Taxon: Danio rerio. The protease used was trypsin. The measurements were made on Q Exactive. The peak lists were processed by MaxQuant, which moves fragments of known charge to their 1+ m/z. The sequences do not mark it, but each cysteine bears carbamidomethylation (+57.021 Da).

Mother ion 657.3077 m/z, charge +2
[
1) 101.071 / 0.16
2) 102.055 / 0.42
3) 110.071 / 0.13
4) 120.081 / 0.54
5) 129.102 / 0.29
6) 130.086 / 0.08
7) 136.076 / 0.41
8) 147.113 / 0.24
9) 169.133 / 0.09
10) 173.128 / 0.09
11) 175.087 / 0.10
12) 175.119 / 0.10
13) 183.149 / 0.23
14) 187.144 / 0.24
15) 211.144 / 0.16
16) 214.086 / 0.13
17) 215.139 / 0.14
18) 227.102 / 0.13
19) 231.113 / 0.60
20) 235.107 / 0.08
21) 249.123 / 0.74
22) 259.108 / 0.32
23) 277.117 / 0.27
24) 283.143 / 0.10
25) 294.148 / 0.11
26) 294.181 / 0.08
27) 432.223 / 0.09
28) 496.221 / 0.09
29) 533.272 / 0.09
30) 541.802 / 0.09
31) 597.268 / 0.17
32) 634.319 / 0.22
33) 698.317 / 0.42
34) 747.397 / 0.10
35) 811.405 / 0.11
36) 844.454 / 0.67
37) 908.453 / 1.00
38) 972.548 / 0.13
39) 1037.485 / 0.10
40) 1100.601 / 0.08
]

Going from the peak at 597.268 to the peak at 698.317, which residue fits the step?
Taking the difference yields 101.049, in agreement with threonine (T), residue mass 101.048.

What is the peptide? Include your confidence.
EFEPLTTW[Oxidation]M[Oxidation]K, probable

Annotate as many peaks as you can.
908.453 → y7
249.123 → a2
844.454 → y7-CH4SO
120.081 → immonium F
698.317 → y5
102.055 → a1
259.108 → b2-H2O
129.102 → y1-H2O
277.117 → b2
147.113 → y1
187.144 → internal LT-CO
183.149 → internal PL-CO
634.319 → y5-CH4SO
597.268 → y4
211.144 → internal PL
215.139 → internal LT
227.102 → internal EP
811.405 → y6
294.148 → y2
747.397 → y6-CH4SO
1037.485 → y8
533.272 → y4-CH4SO
496.221 → y3
432.223 → y3-CH4SO
130.086 → y1-NH3

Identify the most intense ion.
mz=908.453; ion=y7; description=the last 7 residues (PLTTWMK), charge 1+